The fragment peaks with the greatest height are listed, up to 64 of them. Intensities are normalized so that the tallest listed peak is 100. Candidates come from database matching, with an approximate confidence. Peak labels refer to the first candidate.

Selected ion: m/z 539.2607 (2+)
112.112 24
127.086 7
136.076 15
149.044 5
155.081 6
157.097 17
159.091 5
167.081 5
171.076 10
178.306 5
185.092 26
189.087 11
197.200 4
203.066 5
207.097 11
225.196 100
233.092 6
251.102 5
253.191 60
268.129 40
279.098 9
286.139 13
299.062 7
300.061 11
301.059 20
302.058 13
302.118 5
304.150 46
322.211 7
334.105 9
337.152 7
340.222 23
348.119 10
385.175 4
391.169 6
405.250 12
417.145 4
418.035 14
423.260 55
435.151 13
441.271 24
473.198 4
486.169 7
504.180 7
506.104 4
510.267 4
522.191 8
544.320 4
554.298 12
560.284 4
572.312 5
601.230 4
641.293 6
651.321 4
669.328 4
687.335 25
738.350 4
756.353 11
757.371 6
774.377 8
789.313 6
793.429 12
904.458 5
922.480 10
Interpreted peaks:
- a1, 112.112
- SP-28 internal, 157.097
- SP-18 internal, 167.081
- SP internal, 185.092
- y2-18, 189.087
- DS internal, 203.066
- y2, 207.097
- a2, 225.196
- b2, 253.191
- y3-18, 286.139
- y3, 304.150
- b3-18, 322.211
- MDS internal, 334.105
- b3, 340.222
- TMD internal, 348.119
- b4-18, 423.260
- STMD internal, 435.151
- b4, 441.271
- a5, 544.320
- b5-18, 554.298
- b5, 572.312
- b6-18, 669.328
- b6, 687.335
- b7-18, 756.353
Best hit: (+26)-ILSTMDSPST (confidence 90%)
PTMs: an acetaldehyde adduct on the N-terminus
Error: +0.8 ppm
Intensity explained: 62%
Backbone bonds with an ion: 7 of 9
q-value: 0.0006
Source protein: Acetyl-CoA carboxylase 1 (Acaca, Q5SWU9)
Location: 2336-2345
Taxon: Mus musculus
Observed mass: 1076.507 Da
Order not shown by the fragments: I1-L2, S9-T10

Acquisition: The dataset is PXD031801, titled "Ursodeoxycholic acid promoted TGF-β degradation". Organism: Mus musculus. Experimental condition: strain: HEK293T; material: immunoprecipitate from cells. Protein digestion was performed with trypsin. The instrument was Orbitrap Fusion Lumos, and the fragmentation method was HCD.